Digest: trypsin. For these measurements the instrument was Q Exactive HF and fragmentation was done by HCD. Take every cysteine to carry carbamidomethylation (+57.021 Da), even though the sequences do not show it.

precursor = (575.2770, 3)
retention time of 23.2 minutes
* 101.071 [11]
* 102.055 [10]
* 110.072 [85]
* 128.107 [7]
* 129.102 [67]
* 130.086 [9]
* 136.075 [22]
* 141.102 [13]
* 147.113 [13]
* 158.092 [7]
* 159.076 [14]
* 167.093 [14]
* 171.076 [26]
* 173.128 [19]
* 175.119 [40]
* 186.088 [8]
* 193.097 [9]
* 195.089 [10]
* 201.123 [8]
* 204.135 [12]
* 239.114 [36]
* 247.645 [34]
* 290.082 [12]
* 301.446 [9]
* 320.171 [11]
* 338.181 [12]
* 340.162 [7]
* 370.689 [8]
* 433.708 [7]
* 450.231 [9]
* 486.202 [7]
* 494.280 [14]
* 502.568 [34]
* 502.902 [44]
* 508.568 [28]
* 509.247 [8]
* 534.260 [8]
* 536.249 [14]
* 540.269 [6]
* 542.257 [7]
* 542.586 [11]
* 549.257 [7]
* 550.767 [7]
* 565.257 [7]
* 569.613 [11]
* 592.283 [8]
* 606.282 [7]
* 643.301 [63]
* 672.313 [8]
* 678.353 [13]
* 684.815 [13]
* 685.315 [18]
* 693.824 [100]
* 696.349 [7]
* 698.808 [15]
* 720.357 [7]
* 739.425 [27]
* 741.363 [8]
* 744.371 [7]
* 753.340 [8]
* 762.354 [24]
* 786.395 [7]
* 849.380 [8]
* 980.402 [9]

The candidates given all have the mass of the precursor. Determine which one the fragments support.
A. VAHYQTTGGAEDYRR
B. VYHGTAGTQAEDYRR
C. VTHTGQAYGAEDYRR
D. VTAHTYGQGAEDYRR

Answer: C, VTHTGQAYGAEDYRR. For the b and y ions, the match counts are 4 for A, 3 for B, 10 for C and 6 for D.

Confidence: confident, 99%
Marked peaks: 101.071 imm Q, 102.055 imm E, 110.072 imm H, 136.075 imm Y, 158.092 y1-NH3, 159.076 int. TG, 173.128 a2, 175.119 y1, 186.088 int. GQ, 201.123 b2, 239.114 int. TH, 247.645 y3++, 320.171 b3-H2O, 338.181 b3, 340.162 int. THT, 433.708 y7++, 494.280 y3, 508.568 y13+++, 542.257 y14+++, 542.586 y14+++ iso1, 549.257 b11-H2O++, 550.767 y9++, 592.283 y4-NH3, 606.282 y10-NH3++, 643.301 y11++, 684.815 y12-H2O++, 685.315 y12-NH3++, 693.824 y12++, 753.340 y13-H2O++, 762.354 y13++, 849.380 y7-NH3